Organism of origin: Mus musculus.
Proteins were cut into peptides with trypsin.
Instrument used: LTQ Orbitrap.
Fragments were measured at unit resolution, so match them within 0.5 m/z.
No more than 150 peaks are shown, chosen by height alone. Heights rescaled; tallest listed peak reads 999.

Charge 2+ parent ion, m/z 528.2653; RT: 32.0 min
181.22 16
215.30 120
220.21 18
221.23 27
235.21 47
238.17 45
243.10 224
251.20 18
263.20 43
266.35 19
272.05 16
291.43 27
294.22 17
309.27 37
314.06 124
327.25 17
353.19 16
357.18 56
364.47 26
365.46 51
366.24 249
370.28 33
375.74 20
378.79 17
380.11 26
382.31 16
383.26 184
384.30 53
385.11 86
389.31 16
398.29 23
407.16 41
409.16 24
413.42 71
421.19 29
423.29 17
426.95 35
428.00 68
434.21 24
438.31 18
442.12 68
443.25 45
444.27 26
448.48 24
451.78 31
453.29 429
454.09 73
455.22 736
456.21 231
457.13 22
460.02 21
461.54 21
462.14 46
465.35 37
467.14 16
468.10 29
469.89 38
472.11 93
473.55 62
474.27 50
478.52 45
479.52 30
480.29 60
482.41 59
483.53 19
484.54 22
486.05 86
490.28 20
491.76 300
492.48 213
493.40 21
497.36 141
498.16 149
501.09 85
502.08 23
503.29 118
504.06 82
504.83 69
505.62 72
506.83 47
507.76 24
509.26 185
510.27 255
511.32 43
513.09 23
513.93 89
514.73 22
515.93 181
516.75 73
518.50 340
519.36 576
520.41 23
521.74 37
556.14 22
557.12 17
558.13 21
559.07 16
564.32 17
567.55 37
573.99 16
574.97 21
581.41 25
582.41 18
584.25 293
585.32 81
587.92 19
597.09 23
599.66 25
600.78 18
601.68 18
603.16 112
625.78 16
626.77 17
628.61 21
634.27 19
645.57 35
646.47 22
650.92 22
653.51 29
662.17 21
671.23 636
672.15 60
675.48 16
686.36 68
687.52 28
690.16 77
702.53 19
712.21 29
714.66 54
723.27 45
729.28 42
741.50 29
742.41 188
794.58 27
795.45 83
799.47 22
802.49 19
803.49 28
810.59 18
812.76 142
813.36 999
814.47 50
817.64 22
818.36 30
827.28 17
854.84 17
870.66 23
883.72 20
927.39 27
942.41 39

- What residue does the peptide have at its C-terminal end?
  Arginine (R)

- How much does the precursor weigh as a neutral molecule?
  That works out to 1054.516 Da: (m/z − 1.00728) × 2.

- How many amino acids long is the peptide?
  The peptide has 11 residues.

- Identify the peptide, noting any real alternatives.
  {"IEAASMSGAGR[Label:13C(6)]": 0.99}

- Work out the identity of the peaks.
  a_2 (215.30), y_2 (238.17), b_2 (243.10), y_3 (309.27), b_3 (314.06), a_4 (357.18), y_4 (366.24), b_4 (385.11), y_5 (453.29), b_5 (472.11), precursor-H2O^2 (519.36), y_6 (584.25), b_6 (603.16), y_7 (671.23), b_8-H2O (729.28), y_8 (742.41), y_9-H2O (795.45), y_9 (813.36), y_9 iso1 (814.47), b_9 (818.36), y_10 (942.41)

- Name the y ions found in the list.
  y2, y3, y4, y5, y6, y7, y8, y9 and y10.

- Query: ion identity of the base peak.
  Ion: y_9. m/z: 813.36. Corresponds to the last 9 residues (AASMSGAGR), charge 1+.

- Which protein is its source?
  Prolow-density lipoprotein receptor-related protein 1 (Lrp1, Q91ZX7), residues 1414 to 1424.

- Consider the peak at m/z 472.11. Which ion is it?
  m/z 472.11 is b_5: the first 5 residues (IEAAS), charge 1+.